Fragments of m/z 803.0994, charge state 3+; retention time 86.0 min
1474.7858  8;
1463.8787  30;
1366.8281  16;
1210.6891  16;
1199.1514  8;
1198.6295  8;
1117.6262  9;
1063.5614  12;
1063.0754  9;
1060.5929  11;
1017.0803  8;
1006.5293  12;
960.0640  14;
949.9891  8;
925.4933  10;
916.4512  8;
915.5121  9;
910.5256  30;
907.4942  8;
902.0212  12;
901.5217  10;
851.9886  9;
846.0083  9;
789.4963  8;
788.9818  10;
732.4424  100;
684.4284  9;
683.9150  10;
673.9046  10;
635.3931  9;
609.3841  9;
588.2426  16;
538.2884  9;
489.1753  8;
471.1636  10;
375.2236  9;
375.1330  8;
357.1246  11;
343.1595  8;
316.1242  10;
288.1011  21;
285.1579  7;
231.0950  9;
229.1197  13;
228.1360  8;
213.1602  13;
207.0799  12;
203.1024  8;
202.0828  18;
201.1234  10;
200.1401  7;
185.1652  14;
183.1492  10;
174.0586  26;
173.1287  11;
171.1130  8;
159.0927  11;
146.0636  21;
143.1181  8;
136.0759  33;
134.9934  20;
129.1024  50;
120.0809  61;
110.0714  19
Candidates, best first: {"[Acetyl]-MNSNVENLPPHIIRLVYKEV": "firm"}
Modified residues: acetylation on the N-terminus
Theoretical neutral mass: 2406.2730 Da
Precursor mass error: +1.4 ppm
Bond coverage: 12 of 19
Protein match: Ubiquitin-conjugating enzyme E2 S (UBE2S, Q16763)
Protein positions: 1-20
Species: Homo sapiens
Residues the ladder does not order: H11-V16, K18-V20
Explained peaks: immonium H at 110.07; immonium Y at 136.08; a1 at 146.06; b1 at 174.06; int LV-CO at 185.17; int NL-CO at 200.14; int NS at 202.08; int LV at 213.16; int NL at 228.14; y2-H2O at 229.12; b2 at 288.10; int NSN at 316.12; int NVE at 343.16; b3-H2O at 357.12; b3 at 375.13; y3 at 375.22; b4-H2O at 471.16; b4 at 489.18; y4 at 538.29; b5 at 588.24; y10++ at 635.39; y11++ at 683.92; y12++ at 732.44; y13++ at 788.98; y14++ at 846.01; y15-H2O++ at 901.52; y15-NH3++ at 902.02; y15++ at 910.53; y16++ at 960.06; y17++ at 1017.08; y18++ at 1060.59; y19++ at 1117.63; y11 at 1366.83; y12 at 1463.88

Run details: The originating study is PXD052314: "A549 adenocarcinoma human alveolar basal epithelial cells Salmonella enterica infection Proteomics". Species listed for the study: Escherichia coli and Homo sapiens. Sample details: strain: A549; material: cells. No enzymatic digestion preceded the measurement of these peptides. Peptides were fragmented with HCD and the spectra were recorded on Orbitrap Exploris 480.